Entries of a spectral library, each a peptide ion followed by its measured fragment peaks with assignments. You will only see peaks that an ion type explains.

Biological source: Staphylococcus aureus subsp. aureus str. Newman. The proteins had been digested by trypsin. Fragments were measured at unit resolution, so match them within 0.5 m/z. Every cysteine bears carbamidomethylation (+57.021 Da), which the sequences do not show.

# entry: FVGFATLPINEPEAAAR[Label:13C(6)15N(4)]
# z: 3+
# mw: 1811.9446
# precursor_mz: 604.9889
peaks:
#1 398.34;12.1% = y4
#2 434.35;11.3% = y8(2+)
#3 522.39;9.4% = b5
#4 527.35;16.9% = y5
#5 539.44;95.4% = y10(2+)
#6 595.65;73.6% = b11(2+)
#7 623.48;14.7% = b6
#8 624.40;100.0% = y6
#9 682.08;14.2% = y13(2+)
#10 718.45;23.3% = b7-H2O
#11 736.43;46.1% = b7
#12 737.53;11.5% = b7+i
#13 775.20;8.9% = y15-H2O(2+)
#14 784.15;15.6% = y15(2+)
#15 833.46;9.7% = b8 or y16(2+)
#16 867.52;12.2% = y8
#17 928.64;6.6% = b9-H2O
#18 946.57;11.5% = b9
#19 1060.72;9.5% = b10
#20 1077.79;7.0% = y10
#21 1189.72;13.1% = b11
Match confidence: confident, 99%